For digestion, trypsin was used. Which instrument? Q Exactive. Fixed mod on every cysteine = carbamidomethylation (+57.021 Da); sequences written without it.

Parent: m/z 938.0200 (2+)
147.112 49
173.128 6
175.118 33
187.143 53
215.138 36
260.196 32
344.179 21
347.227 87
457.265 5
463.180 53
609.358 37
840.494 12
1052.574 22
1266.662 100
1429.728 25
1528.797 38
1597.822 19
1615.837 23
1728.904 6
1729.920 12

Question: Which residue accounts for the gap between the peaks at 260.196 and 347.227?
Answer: Measured gap 87.031 versus residue mass 87.032: a match to serine (S).

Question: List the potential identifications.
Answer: TIELLNRPDVDYVSIK (99%)

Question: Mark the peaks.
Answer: 147.112 is y1; 187.143 is a2; 215.138 is b2; 260.196 is y2; 344.179 is b3; 347.227 is y3; 457.265 is b4; 609.358 is y5; 840.494 is b7; 1052.574 is b9; 1266.662 is b11; 1429.728 is b12; 1528.797 is b13; 1597.822 is b14-H2O; 1615.837 is b14; 1728.904 is b15

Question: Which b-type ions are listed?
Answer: b2, b3, b4, b7, b9, b11, b12, b13, b14 and b15.

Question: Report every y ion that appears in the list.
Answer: y1, y2, y3 and y5.

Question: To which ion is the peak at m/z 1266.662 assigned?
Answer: It is b11 at m/z 1266.662: the first 11 residues (TIELLNRPDVD), charge 1+.